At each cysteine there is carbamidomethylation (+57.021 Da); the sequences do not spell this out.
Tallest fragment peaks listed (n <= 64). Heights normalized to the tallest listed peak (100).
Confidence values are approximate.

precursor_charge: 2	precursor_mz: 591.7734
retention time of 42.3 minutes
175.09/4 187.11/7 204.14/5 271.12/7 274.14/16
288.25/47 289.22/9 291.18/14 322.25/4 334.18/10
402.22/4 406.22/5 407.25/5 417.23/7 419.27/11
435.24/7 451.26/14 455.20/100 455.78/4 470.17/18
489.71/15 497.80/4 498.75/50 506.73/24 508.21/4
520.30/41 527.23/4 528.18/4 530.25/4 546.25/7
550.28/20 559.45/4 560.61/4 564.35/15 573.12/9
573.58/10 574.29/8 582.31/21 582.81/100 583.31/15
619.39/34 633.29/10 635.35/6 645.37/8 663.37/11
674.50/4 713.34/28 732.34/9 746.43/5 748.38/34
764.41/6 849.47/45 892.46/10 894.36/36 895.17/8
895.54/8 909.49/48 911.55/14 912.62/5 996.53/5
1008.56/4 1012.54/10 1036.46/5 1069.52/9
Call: DASPVYVEM(ox)R
Est. probability: 99%
PTMs: oxidation on M9
Monoisotopic mass: 1181.5387 Da
Error: -5.4 ppm
Intensity explained: 45%
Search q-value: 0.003
Protein match: Nucleoside-diphosphate kinase (AB1Y20_013853, A0AB34IGK2)
Residues: 56-65
Taxon: Prymnesium parvum
Measured neutral mass: 1181.532 Da
Specificity: one end was not made by the enzyme
Order not fixed by the main ion series: D1-A2, P4-V5
Ion assignments: y_1 175.09; b_2 187.11; b_3 274.14; y_2 322.25; y_3 451.26; y_7^2+ 455.20; b_5 470.17; y_8-H2O^2+ 489.71; y_8^2+ 498.75; y_4 550.28; parent-H2O^2+ 582.81; b_6 633.29; y_5 713.34; b_7 732.34; y_7-NH3 892.46; y_7 909.49; y_8 996.53; b_9 1008.56

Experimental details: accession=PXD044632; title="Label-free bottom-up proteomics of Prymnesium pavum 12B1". This sample is of Prymnesium parvum origin. Experimental condition: strain: 12B1; material: lyophilized cell pellet; extract: tryptic peptides (urea/SDS lysate). Digested with trypsin. Instrument used: Orbitrap Fusion. Fragmentation used: CID. The fragment scans are low resolution (about ±0.5 m/z).